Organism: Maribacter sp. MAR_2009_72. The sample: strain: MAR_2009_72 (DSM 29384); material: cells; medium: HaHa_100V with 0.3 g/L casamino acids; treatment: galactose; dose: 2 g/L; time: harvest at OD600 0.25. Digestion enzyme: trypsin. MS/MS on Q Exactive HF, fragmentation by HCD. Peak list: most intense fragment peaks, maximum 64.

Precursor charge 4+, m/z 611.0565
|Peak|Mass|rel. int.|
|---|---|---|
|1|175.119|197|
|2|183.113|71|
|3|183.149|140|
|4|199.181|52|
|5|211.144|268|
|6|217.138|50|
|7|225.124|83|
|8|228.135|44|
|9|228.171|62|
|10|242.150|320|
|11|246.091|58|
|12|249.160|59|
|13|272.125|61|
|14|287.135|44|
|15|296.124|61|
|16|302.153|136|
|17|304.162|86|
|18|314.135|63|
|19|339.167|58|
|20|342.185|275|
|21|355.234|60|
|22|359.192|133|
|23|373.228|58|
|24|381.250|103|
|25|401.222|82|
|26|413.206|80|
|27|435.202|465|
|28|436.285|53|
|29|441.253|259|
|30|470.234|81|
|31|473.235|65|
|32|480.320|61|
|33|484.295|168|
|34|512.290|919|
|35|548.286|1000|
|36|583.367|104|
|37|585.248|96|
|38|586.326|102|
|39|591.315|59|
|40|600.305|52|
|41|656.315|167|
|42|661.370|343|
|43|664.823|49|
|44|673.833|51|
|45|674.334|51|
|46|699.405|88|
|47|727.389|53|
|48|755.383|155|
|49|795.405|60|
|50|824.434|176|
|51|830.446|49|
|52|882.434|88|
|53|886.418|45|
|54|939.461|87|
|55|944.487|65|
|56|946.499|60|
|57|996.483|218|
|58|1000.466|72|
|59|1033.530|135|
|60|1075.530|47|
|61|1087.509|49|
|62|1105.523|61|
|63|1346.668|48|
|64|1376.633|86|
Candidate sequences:
1. IQLNDKFSSPSEVGDYILMER [99%]
Formula: C107H169N27O36S; Theoretical neutral mass: 2440.1944 Da; Backbone bonds with an ion: 14 of 20; Precursor neutral mass: 2440.197 Da; Stretches of unproven order: I1-Q2, N4-S8, S11-E12
Assignments: y4 = 548.286 | y3 = 435.202 | y5 = 661.370 | b2 = 242.150 | y8 = 996.483 | y1 = 175.119 | y6 = 824.434 | y11^2+ = 656.315 | b9 = 1033.530 | int(PSEVGD) = 585.248 | y7 = 939.461 | y2 = 304.162 | b2-17 = 225.124 | y7^2+ = 470.234 | int(PSEV) = 413.206 | int(PSE) = 314.135 | int(PSE-18) = 296.124 | int(SSP) = 272.125 | b3 = 355.234 | b8 = 946.499 | b11-18^2+ = 600.305 | b12^2+ iso1 = 674.334 | b12^2+ = 673.833 | b12-18^2+ = 664.823 | b12 = 1346.668 | int(LN) = 228.135 | y2-17 = 287.135
Likely interfering peptide: RSPEWVMNMIINPDK/3 at m/z 610.64, with y3 = 359.192 | y4 = 473.235 | y6 = 699.405 | b6 = 755.383 | y7 = 830.446 | b7 = 886.418 | y8 = 944.487 | b8 = 1000.466 | y9 = 1075.530